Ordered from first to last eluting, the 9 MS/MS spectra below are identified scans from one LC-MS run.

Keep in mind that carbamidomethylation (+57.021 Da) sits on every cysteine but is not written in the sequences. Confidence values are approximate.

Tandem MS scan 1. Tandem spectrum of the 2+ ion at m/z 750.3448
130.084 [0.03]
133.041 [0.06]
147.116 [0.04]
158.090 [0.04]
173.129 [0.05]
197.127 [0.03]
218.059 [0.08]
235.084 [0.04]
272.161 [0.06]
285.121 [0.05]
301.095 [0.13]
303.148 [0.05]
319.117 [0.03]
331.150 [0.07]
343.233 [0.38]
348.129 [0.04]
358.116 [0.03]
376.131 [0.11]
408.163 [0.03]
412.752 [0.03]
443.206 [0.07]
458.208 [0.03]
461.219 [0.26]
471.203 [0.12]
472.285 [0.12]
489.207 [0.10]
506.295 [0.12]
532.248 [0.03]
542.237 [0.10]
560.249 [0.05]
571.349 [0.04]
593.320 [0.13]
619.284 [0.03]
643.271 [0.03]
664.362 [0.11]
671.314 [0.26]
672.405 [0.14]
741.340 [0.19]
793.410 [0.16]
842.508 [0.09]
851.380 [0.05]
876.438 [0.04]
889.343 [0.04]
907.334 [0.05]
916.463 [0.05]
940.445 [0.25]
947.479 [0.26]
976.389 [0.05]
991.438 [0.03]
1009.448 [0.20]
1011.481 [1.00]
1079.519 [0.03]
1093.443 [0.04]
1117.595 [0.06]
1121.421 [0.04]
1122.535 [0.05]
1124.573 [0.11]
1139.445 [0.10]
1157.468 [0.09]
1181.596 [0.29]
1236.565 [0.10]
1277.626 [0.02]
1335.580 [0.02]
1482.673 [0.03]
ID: GTCGIAM(+15.99)EASYPVK (confidence 99%)
Ions assigned:
130.084 [0.03] [y1-NH3]
133.041 [0.06] [immonium C(cam)]
147.116 [0.04] [none]
158.090 [0.04] [none]
173.129 [0.05] [none]
197.127 [0.03] [PV internal]
218.059 [0.08] [CG internal]
235.084 [0.04] [none]
272.161 [0.06] [none]
285.121 [0.05] [none]
301.095 [0.13] [b3-H2O]
303.148 [0.05] [none]
319.117 [0.03] [none]
331.150 [0.07] [none]
343.233 [0.38] [y3]
348.129 [0.04] [none]
358.116 [0.03] [b4-H2O]
376.131 [0.11] [b4]
408.163 [0.03] [none]
412.752 [0.03] [none]
443.206 [0.07] [none]
458.208 [0.03] [none]
461.219 [0.26] [a5]
471.203 [0.12] [b5-H2O]
472.285 [0.12] [none]
489.207 [0.10] [b5]
506.295 [0.12] [y4]
532.248 [0.03] [none]
542.237 [0.10] [b6-H2O]
560.249 [0.05] [b6]
571.349 [0.04] [none]
593.320 [0.13] [y5]
619.284 [0.03] [none]
643.271 [0.03] [none]
664.362 [0.11] [y6]
671.314 [0.26] [y12 2+]
672.405 [0.14] [none]
741.340 [0.19] [precursor-H2O 2+]
793.410 [0.16] [y7]
842.508 [0.09] [none]
851.380 [0.05] [none]
876.438 [0.04] [none]
889.343 [0.04] [b9-H2O]
907.334 [0.05] [none]
916.463 [0.05] [none]
940.445 [0.25] [y8]
947.479 [0.26] [y9-CH4SO]
976.389 [0.05] [b10-H2O]
991.438 [0.03] [none]
1009.448 [0.20] [none]
1011.481 [1.00] [y9]
1079.519 [0.03] [none]
1093.443 [0.04] [none]
1117.595 [0.06] [y11-CH4SO]
1121.421 [0.04] [none]
1122.535 [0.05] [none]
1124.573 [0.11] [y10]
1139.445 [0.10] [b11-H2O]
1157.468 [0.09] [b11]
1181.596 [0.29] [y11]
1236.565 [0.10] [none]
1277.626 [0.02] [y12-CH4SO]
1335.580 [0.02] [b13-H2O]
1482.673 [0.03] [none]

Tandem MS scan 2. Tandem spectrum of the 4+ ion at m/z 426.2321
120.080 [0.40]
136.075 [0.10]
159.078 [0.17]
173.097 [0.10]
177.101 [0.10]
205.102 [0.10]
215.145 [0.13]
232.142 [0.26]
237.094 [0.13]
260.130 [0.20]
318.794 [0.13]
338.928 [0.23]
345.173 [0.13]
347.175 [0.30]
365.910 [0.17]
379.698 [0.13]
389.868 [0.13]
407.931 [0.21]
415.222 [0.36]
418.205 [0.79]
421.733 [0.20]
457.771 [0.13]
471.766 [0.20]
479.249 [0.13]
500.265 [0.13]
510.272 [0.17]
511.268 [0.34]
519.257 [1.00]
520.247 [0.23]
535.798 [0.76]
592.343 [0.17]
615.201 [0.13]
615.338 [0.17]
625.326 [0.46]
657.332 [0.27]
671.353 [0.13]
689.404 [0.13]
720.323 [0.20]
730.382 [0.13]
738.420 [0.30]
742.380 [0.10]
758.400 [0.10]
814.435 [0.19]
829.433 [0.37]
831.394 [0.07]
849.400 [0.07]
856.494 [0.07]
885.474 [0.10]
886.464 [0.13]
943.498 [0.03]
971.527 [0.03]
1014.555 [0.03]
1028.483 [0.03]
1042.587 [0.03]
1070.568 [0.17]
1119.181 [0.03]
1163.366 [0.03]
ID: VDHHIGVAIAGLTADGR (confidence 90%)
Ions assigned:
120.080 [0.40] [none]
136.075 [0.10] [none]
159.078 [0.17] [none]
173.097 [0.10] [none]
177.101 [0.10] [none]
205.102 [0.10] [none]
215.145 [0.13] [none]
232.142 [0.26] [y2]
237.094 [0.13] [none]
260.130 [0.20] [y5 2+]
318.794 [0.13] [none]
338.928 [0.23] [none]
345.173 [0.13] [none]
347.175 [0.30] [y3]
365.910 [0.17] [none]
379.698 [0.13] [b7 2+]
389.868 [0.13] [none]
407.931 [0.21] [none]
415.222 [0.36] [b8 2+]
418.205 [0.79] [y4]
421.733 [0.20] [precursor-H2O 4+]
457.771 [0.13] [none]
471.766 [0.20] [b9 2+]
479.249 [0.13] [none]
500.265 [0.13] [none]
510.272 [0.17] [none]
511.268 [0.34] [none]
519.257 [1.00] [y5]
520.247 [0.23] [none]
535.798 [0.76] [b11 2+]
592.343 [0.17] [b12 2+]
615.201 [0.13] [none]
615.338 [0.17] [none]
625.326 [0.46] [none]
657.332 [0.27] [none]
671.353 [0.13] [y7-H2O]
689.404 [0.13] [none]
720.323 [0.20] [none]
730.382 [0.13] [none]
738.420 [0.30] [none]
742.380 [0.10] [y8-H2O]
758.400 [0.10] [b7]
814.435 [0.19] [none]
829.433 [0.37] [b8]
831.394 [0.07] [none]
849.400 [0.07] [none]
856.494 [0.07] [none]
885.474 [0.10] [none]
886.464 [0.13] [none]
943.498 [0.03] [none]
971.527 [0.03] [none]
1014.555 [0.03] [none]
1028.483 [0.03] [none]
1042.587 [0.03] [a11]
1070.568 [0.17] [b11]
1119.181 [0.03] [none]
1163.366 [0.03] [none]

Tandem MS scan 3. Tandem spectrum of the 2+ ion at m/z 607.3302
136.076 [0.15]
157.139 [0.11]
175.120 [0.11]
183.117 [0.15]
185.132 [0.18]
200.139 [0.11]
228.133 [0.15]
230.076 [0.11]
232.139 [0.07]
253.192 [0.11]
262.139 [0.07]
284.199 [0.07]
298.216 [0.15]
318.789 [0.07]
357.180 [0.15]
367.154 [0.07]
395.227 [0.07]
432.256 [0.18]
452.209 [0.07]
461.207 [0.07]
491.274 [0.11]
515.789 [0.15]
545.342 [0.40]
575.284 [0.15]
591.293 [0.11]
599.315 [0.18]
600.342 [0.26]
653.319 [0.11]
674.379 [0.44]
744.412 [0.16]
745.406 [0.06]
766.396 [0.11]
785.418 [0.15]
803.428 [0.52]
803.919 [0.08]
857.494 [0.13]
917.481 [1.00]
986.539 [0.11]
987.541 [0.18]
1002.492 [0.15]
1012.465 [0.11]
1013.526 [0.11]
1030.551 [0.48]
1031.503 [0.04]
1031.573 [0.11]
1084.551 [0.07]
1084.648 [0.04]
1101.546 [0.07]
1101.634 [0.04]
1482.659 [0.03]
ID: NIEIGIIGNDR (confidence 90%)
Ions assigned:
136.076 [0.15] [none]
157.139 [0.11] [none]
175.120 [0.11] [y1]
183.117 [0.15] [none]
185.132 [0.18] [none]
200.139 [0.11] [a2]
228.133 [0.15] [b2]
230.076 [0.11] [none]
232.139 [0.07] [none]
253.192 [0.11] [none]
262.139 [0.07] [none]
284.199 [0.07] [none]
298.216 [0.15] [none]
318.789 [0.07] [none]
357.180 [0.15] [b3]
367.154 [0.07] [none]
395.227 [0.07] [none]
432.256 [0.18] [none]
452.209 [0.07] [none]
461.207 [0.07] [y4]
491.274 [0.11] [none]
515.789 [0.15] [none]
545.342 [0.40] [none]
575.284 [0.15] [none]
591.293 [0.11] [none]
599.315 [0.18] [none]
600.342 [0.26] [none]
653.319 [0.11] [none]
674.379 [0.44] [none]
744.412 [0.16] [y7]
745.406 [0.06] [none]
766.396 [0.11] [none]
785.418 [0.15] [none]
803.428 [0.52] [none]
803.919 [0.08] [none]
857.494 [0.13] [y8]
917.481 [1.00] [none]
986.539 [0.11] [y9]
987.541 [0.18] [none]
1002.492 [0.15] [none]
1012.465 [0.11] [none]
1013.526 [0.11] [none]
1030.551 [0.48] [none]
1031.503 [0.04] [none]
1031.573 [0.11] [none]
1084.551 [0.07] [none]
1084.648 [0.04] [none]
1101.546 [0.07] [none]
1101.634 [0.04] [none]
1482.659 [0.03] [none]

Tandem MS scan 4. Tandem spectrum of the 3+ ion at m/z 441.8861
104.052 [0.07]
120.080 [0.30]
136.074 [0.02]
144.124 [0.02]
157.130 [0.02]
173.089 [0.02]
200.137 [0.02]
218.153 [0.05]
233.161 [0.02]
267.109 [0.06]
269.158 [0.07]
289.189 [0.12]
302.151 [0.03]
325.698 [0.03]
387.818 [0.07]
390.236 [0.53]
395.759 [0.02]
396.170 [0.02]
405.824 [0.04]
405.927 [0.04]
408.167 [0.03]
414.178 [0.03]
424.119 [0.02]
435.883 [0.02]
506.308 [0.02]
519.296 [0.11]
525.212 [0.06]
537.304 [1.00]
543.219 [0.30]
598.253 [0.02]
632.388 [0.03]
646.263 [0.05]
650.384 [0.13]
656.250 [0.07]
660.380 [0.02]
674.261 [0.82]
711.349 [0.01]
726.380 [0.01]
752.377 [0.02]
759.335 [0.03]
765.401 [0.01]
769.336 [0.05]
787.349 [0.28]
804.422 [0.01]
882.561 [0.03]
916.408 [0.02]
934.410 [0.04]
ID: EHFEMLFTAAK (confidence 99%)
Ions assigned:
104.052 [0.07] [immonium M]
120.080 [0.30] [immonium F]
136.074 [0.02] [none]
144.124 [0.02] [none]
157.130 [0.02] [none]
173.089 [0.02] [none]
200.137 [0.02] [none]
218.153 [0.05] [y2]
233.161 [0.02] [none]
267.109 [0.06] [b2]
269.158 [0.07] [y5 2+]
289.189 [0.12] [y3]
302.151 [0.03] [none]
325.698 [0.03] [y6 2+]
387.818 [0.07] [none]
390.236 [0.53] [y4]
395.759 [0.02] [none]
396.170 [0.02] [b3-H2O]
405.824 [0.04] [none]
405.927 [0.04] [none]
408.167 [0.03] [none]
414.178 [0.03] [b3]
424.119 [0.02] [none]
435.883 [0.02] [precursor-H2O 3+]
506.308 [0.02] [none]
519.296 [0.11] [y5-H2O]
525.212 [0.06] [b4-H2O]
537.304 [1.00] [y5]
543.219 [0.30] [b4]
598.253 [0.02] [none]
632.388 [0.03] [y6-H2O]
646.263 [0.05] [a5]
650.384 [0.13] [y6]
656.250 [0.07] [b5-H2O]
660.380 [0.02] [none]
674.261 [0.82] [b5]
711.349 [0.01] [none]
726.380 [0.01] [none]
752.377 [0.02] [none]
759.335 [0.03] [none]
765.401 [0.01] [none]
769.336 [0.05] [b6-H2O]
787.349 [0.28] [b6]
804.422 [0.01] [none]
882.561 [0.03] [none]
916.408 [0.02] [b7-H2O]
934.410 [0.04] [b7]

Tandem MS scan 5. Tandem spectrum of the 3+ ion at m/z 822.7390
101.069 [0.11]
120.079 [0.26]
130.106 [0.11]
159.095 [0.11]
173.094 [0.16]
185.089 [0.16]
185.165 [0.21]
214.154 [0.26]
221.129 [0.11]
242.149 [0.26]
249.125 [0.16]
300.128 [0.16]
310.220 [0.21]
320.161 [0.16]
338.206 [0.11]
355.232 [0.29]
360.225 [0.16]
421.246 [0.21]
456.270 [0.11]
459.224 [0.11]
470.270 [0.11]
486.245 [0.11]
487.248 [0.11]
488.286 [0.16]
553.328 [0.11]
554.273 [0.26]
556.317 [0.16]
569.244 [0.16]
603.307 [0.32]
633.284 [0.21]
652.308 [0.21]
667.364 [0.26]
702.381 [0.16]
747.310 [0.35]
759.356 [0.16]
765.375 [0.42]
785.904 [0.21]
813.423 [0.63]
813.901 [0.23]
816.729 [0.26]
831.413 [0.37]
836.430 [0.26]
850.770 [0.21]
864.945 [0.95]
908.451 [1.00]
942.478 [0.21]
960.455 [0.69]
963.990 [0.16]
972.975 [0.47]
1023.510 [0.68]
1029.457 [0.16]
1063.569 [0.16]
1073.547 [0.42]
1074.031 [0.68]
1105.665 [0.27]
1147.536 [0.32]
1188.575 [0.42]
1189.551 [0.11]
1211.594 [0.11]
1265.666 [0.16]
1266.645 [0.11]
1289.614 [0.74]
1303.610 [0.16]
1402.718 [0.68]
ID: TAFTTESGTSMSCPHVSGVVGLLK (confidence 90%)
Ions assigned:
101.069 [0.11] [none]
120.079 [0.26] [immonium F]
130.106 [0.11] [none]
159.095 [0.11] [none]
173.094 [0.16] [b2]
185.089 [0.16] [none]
185.165 [0.21] [none]
214.154 [0.26] [none]
221.129 [0.11] [none]
242.149 [0.26] [none]
249.125 [0.16] [none]
300.128 [0.16] [none]
310.220 [0.21] [none]
320.161 [0.16] [b3]
338.206 [0.11] [none]
355.232 [0.29] [none]
360.225 [0.16] [none]
421.246 [0.21] [none]
456.270 [0.11] [none]
459.224 [0.11] [none]
470.270 [0.11] [none]
486.245 [0.11] [none]
487.248 [0.11] [none]
488.286 [0.16] [none]
553.328 [0.11] [none]
554.273 [0.26] [none]
556.317 [0.16] [none]
569.244 [0.16] [none]
603.307 [0.32] [none]
633.284 [0.21] [b6-H2O]
652.308 [0.21] [none]
667.364 [0.26] [none]
702.381 [0.16] [none]
747.310 [0.35] [none]
759.356 [0.16] [none]
765.375 [0.42] [y22 3+]
785.904 [0.21] [y15 2+]
813.423 [0.63] [none]
813.901 [0.23] [none]
816.729 [0.26] [precursor-H2O 3+]
831.413 [0.37] [none]
836.430 [0.26] [y16 2+]
850.770 [0.21] [none]
864.945 [0.95] [y17 2+]
908.451 [1.00] [y18 2+]
942.478 [0.21] [none]
960.455 [0.69] [none]
963.990 [0.16] [y19-H2O 2+]
972.975 [0.47] [y19 2+]
1023.510 [0.68] [y20 2+]
1029.457 [0.16] [none]
1063.569 [0.16] [none]
1073.547 [0.42] [none]
1074.031 [0.68] [y21 2+]
1105.665 [0.27] [y11]
1147.536 [0.32] [none]
1188.575 [0.42] [none]
1189.551 [0.11] [none]
1211.594 [0.11] [none]
1265.666 [0.16] [none]
1266.645 [0.11] [none]
1289.614 [0.74] [none]
1303.610 [0.16] [none]
1402.718 [0.68] [none]

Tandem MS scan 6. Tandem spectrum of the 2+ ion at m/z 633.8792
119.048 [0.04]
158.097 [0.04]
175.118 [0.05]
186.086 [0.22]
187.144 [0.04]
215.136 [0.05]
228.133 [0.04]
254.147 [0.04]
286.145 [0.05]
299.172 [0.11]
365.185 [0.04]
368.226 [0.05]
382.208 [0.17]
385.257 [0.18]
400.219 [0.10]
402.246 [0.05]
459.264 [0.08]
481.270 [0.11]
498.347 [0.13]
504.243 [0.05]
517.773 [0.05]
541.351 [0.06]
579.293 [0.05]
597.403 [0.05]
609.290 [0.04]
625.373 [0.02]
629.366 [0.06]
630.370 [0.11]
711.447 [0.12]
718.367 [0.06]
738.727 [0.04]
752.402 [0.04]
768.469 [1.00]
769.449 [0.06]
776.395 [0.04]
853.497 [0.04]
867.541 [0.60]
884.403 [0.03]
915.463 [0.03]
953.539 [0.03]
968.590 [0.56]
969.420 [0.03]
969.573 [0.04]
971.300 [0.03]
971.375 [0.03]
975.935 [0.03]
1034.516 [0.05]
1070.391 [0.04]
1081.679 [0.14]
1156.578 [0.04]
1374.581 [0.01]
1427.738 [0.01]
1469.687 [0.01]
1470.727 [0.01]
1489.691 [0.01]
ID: ANLTVGNVLPLR (confidence 99%)
Ions assigned:
119.048 [0.04] [none]
158.097 [0.04] [none]
175.118 [0.05] [y1]
186.086 [0.22] [b2]
187.144 [0.04] [none]
215.136 [0.05] [none]
228.133 [0.04] [NL internal]
254.147 [0.04] [none]
286.145 [0.05] [none]
299.172 [0.11] [b3]
365.185 [0.04] [none]
368.226 [0.05] [y3-NH3]
382.208 [0.17] [b4-H2O]
385.257 [0.18] [y3]
400.219 [0.10] [b4]
402.246 [0.05] [none]
459.264 [0.08] [none]
481.270 [0.11] [b5-H2O]
498.347 [0.13] [y4]
504.243 [0.05] [none]
517.773 [0.05] [none]
541.351 [0.06] [none]
579.293 [0.05] [none]
597.403 [0.05] [y5]
609.290 [0.04] [none]
625.373 [0.02] [precursor-NH3 2+]
629.366 [0.06] [none]
630.370 [0.11] [none]
711.447 [0.12] [y6]
718.367 [0.06] [none]
738.727 [0.04] [none]
752.402 [0.04] [b8-NH3]
768.469 [1.00] [y7]
769.449 [0.06] [none]
776.395 [0.04] [none]
853.497 [0.04] [none]
867.541 [0.60] [y8]
884.403 [0.03] [none]
915.463 [0.03] [none]
953.539 [0.03] [none]
968.590 [0.56] [y9]
969.420 [0.03] [none]
969.573 [0.04] [none]
971.300 [0.03] [none]
971.375 [0.03] [none]
975.935 [0.03] [none]
1034.516 [0.05] [none]
1070.391 [0.04] [none]
1081.679 [0.14] [y10]
1156.578 [0.04] [none]
1374.581 [0.01] [none]
1427.738 [0.01] [none]
1469.687 [0.01] [none]
1470.727 [0.01] [none]
1489.691 [0.01] [none]

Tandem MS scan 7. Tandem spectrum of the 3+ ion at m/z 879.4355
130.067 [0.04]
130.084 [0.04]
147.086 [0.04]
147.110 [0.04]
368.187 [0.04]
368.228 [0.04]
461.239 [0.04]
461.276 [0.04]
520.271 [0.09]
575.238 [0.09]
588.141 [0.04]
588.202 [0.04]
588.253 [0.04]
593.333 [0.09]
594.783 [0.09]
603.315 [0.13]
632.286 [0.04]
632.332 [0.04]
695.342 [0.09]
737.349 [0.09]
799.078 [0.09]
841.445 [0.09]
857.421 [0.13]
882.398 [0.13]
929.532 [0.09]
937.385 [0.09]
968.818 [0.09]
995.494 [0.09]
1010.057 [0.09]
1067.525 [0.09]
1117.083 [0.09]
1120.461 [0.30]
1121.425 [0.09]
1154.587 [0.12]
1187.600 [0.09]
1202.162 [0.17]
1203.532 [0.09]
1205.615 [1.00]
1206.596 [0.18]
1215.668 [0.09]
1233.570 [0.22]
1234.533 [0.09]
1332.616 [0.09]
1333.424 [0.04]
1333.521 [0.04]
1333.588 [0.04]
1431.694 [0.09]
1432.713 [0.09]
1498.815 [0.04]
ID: GIQGHGYYDELVVPIIENTAYER (confidence 90%)
Ions assigned:
130.067 [0.04] [none]
130.084 [0.04] [none]
147.086 [0.04] [none]
147.110 [0.04] [none]
368.187 [0.04] [none]
368.228 [0.04] [none]
461.239 [0.04] [none]
461.276 [0.04] [none]
520.271 [0.09] [none]
575.238 [0.09] [none]
588.141 [0.04] [none]
588.202 [0.04] [none]
588.253 [0.04] [none]
593.333 [0.09] [none]
594.783 [0.09] [none]
603.315 [0.13] [y10 2+]
632.286 [0.04] [none]
632.332 [0.04] [none]
695.342 [0.09] [none]
737.349 [0.09] [none]
799.078 [0.09] [none]
841.445 [0.09] [none]
857.421 [0.13] [none]
882.398 [0.13] [y7]
929.532 [0.09] [none]
937.385 [0.09] [none]
968.818 [0.09] [none]
995.494 [0.09] [y8]
1010.057 [0.09] [none]
1067.525 [0.09] [none]
1117.083 [0.09] [none]
1120.461 [0.30] [b10]
1121.425 [0.09] [none]
1154.587 [0.12] [none]
1187.600 [0.09] [y10-H2O]
1202.162 [0.17] [none]
1203.532 [0.09] [none]
1205.615 [1.00] [y10]
1206.596 [0.18] [none]
1215.668 [0.09] [none]
1233.570 [0.22] [b11]
1234.533 [0.09] [none]
1332.616 [0.09] [b12]
1333.424 [0.04] [none]
1333.521 [0.04] [none]
1333.588 [0.04] [none]
1431.694 [0.09] [b13]
1432.713 [0.09] [none]
1498.815 [0.04] [y13-H2O]

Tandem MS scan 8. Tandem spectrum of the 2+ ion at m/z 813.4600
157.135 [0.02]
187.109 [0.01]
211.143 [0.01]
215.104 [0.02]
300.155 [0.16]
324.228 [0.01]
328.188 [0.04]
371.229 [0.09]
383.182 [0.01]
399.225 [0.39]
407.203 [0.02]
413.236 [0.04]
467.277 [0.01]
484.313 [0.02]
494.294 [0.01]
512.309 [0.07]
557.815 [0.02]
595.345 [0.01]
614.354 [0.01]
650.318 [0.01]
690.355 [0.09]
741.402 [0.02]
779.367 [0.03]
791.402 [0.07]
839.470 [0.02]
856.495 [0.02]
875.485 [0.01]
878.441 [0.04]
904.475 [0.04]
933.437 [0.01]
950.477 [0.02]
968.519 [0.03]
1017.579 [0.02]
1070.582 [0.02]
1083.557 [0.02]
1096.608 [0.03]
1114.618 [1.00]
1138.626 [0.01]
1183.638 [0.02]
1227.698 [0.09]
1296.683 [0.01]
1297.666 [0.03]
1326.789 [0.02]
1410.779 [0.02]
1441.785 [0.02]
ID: AIDVIPLLTPSVMEK (confidence 99%)
Ions assigned:
157.135 [0.02] [a2]
187.109 [0.01] [SV internal]
211.143 [0.01] [IP internal]
215.104 [0.02] [DV internal]
300.155 [0.16] [b3]
324.228 [0.01] [IPL internal]
328.188 [0.04] [IDV internal]
371.229 [0.09] [a4]
383.182 [0.01] [none]
399.225 [0.39] [b4]
407.203 [0.02] [y3]
413.236 [0.04] [none]
467.277 [0.01] [none]
484.313 [0.02] [a5]
494.294 [0.01] [b5-H2O]
512.309 [0.07] [b5]
557.815 [0.02] [y10 2+]
595.345 [0.01] [none]
614.354 [0.01] [y11 2+]
650.318 [0.01] [none]
690.355 [0.09] [y6]
741.402 [0.02] [none]
779.367 [0.03] [none]
791.402 [0.07] [y7]
839.470 [0.02] [none]
856.495 [0.02] [none]
875.485 [0.01] [none]
878.441 [0.04] [none]
904.475 [0.04] [y8]
933.437 [0.01] [none]
950.477 [0.02] [none]
968.519 [0.03] [none]
1017.579 [0.02] [y9]
1070.582 [0.02] [none]
1083.557 [0.02] [none]
1096.608 [0.03] [y10-H2O]
1114.618 [1.00] [y10]
1138.626 [0.01] [none]
1183.638 [0.02] [none]
1227.698 [0.09] [y11]
1296.683 [0.01] [none]
1297.666 [0.03] [none]
1326.789 [0.02] [y12]
1410.779 [0.02] [none]
1441.785 [0.02] [y13]

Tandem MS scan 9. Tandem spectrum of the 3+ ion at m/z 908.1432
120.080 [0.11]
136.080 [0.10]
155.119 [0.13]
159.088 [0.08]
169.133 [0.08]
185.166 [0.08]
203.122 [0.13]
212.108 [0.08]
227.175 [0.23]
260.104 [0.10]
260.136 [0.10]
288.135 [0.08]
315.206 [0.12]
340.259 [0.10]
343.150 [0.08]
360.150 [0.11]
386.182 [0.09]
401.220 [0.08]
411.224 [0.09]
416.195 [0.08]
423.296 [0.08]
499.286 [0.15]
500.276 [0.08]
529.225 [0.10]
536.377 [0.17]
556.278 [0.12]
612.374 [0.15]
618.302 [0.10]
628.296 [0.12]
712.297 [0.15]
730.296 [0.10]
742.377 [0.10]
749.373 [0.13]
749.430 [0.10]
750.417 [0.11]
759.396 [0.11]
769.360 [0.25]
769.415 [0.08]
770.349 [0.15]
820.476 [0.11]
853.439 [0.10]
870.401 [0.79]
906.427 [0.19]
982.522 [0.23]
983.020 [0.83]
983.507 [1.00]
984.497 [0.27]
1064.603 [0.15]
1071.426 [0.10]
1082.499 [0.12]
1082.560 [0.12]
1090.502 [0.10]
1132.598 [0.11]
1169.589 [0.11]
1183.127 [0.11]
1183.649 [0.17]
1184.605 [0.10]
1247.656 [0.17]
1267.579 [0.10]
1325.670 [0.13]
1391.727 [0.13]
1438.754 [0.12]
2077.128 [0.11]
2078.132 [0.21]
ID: VMQTWLPASSALLEMMIAHLPSPAK (confidence 90%)
Ions assigned:
120.080 [0.11] [none]
136.080 [0.10] [none]
155.119 [0.13] [none]
159.088 [0.08] [none]
169.133 [0.08] [none]
185.166 [0.08] [none]
203.122 [0.13] [a2]
212.108 [0.08] [none]
227.175 [0.23] [none]
260.104 [0.10] [none]
260.136 [0.10] [none]
288.135 [0.08] [none]
315.206 [0.12] [y3]
340.259 [0.10] [none]
343.150 [0.08] [none]
360.150 [0.11] [none]
386.182 [0.09] [none]
401.220 [0.08] [none]
411.224 [0.09] [none]
416.195 [0.08] [none]
423.296 [0.08] [none]
499.286 [0.15] [y5]
500.276 [0.08] [none]
529.225 [0.10] [none]
536.377 [0.17] [none]
556.278 [0.12] [none]
612.374 [0.15] [y6]
618.302 [0.10] [none]
628.296 [0.12] [b5-H2O]
712.297 [0.15] [none]
730.296 [0.10] [none]
742.377 [0.10] [none]
749.373 [0.13] [none]
749.430 [0.10] [y7]
750.417 [0.11] [none]
759.396 [0.11] [b6]
769.360 [0.25] [none]
769.415 [0.08] [none]
770.349 [0.15] [none]
820.476 [0.11] [y8]
853.439 [0.10] [none]
870.401 [0.79] [none]
906.427 [0.19] [none]
982.522 [0.23] [y19 2+]
983.020 [0.83] [none]
983.507 [1.00] [none]
984.497 [0.27] [none]
1064.603 [0.15] [y10]
1071.426 [0.10] [none]
1082.499 [0.12] [none]
1082.560 [0.12] [none]
1090.502 [0.10] [none]
1132.598 [0.11] [none]
1169.589 [0.11] [none]
1183.127 [0.11] [none]
1183.649 [0.17] [none]
1184.605 [0.10] [none]
1247.656 [0.17] [none]
1267.579 [0.10] [none]
1325.670 [0.13] [none]
1391.727 [0.13] [none]
1438.754 [0.12] [none]
2077.128 [0.11] [y20]
2078.132 [0.21] [y20 iso1]

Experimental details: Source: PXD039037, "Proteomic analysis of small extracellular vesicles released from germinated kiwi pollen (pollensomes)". Sample: Actinidia chinensis. Extracellular vesicles (pollensomes) were isolated from the medium of kiwi pollen germinated in vitro and profiled by proteomics. The aim was to characterise the vesicle proteome and its markers such as ALIX homolog. The sample: material: extracellular vesicles from pollen; treatment: germinated pollen; medium: germination medium (10% sucrose, boric acid, calcium nitrate). Enzyme used for proteolysis: trypsin. The instrument used was TripleTOF 6600.